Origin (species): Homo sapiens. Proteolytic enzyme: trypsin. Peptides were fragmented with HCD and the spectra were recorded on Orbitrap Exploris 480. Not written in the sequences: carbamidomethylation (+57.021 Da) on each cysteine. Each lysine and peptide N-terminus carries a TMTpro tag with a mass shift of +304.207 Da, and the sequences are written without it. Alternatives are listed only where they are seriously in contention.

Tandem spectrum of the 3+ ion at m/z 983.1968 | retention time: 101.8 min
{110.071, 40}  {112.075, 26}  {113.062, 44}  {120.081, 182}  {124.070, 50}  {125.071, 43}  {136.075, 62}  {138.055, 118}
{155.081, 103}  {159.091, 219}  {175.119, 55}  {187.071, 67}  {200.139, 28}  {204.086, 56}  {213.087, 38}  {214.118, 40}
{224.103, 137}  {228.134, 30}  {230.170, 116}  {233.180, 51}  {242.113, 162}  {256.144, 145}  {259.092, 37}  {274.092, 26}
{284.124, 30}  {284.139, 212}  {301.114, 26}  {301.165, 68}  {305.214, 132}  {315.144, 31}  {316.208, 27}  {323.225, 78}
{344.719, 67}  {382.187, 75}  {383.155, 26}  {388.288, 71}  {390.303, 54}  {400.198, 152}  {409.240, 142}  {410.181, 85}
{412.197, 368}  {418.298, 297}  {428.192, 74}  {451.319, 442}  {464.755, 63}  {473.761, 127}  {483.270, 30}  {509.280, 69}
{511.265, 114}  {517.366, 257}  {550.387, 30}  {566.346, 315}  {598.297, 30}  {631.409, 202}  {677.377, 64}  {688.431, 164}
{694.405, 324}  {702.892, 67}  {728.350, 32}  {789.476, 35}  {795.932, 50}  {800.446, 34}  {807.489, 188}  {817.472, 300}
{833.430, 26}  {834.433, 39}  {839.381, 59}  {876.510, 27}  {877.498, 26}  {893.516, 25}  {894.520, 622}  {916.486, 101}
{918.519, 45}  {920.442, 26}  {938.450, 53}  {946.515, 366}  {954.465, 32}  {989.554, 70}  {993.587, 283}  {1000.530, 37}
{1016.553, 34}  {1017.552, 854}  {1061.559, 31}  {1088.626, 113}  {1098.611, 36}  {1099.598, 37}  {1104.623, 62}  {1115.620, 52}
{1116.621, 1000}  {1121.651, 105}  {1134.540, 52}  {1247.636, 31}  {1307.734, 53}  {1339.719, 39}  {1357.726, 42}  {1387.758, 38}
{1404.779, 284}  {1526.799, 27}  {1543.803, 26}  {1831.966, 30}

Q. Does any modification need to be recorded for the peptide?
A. No.

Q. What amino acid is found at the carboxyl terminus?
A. It is lysine (K).

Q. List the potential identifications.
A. IVNGEEAVPGSWPWQVSLQDK
ID confidence: 0.99

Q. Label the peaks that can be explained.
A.
b8	1116.621
b7	1017.552
y5	894.520
y1	451.319
int. PWQ	412.197
b6	946.515
y3	694.405
y2	566.346
b5	817.472
b1	418.298
y9	1404.779
y6	993.587
b2	517.366
imm(W)	159.091
int. WP	284.139
b3	631.409
y4	807.489
b4	688.431
int. PGS	242.113
int. WP-CO	256.144
int. PGS-H2O	224.103
tag ion	305.214
int. PWQV	511.265
a8	1088.626
y7	1121.651
int. PG	155.081
y13²⁺	916.486
int. PGSW	428.192
a7	989.554
y9²⁺	702.892
int. GE	187.071
y3-NH3	677.377
y7-NH3	1104.623
a1	390.303
y8	1307.734
y10²⁺	795.932
a6	918.519
b11	1357.726
int. VN	214.118
b11-H2O	1339.719
y9-NH3	1387.758
int. EE	259.092
b7-NH3	1000.530
b8-NH3	1099.598
b8-H2O	1098.611
y4-H2O	789.476
b5-NH3	800.446
int. WQ	315.144
y13	1831.966
int. PWQVS	598.297
int. QV	228.134
int. QV-CO	200.139
y5-H2O	876.510
y5-NH3	877.498
b12	1543.803
int. NGE	301.114

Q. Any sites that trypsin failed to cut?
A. The peptide contains none.

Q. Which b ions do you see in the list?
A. b1, b2, b3, b4, b5, b6, b7, b8, b11 and b12.

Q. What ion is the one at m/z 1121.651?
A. mz=1121.651; ion=y7; description=the last 7 residues (QVSLQDK), charge 1+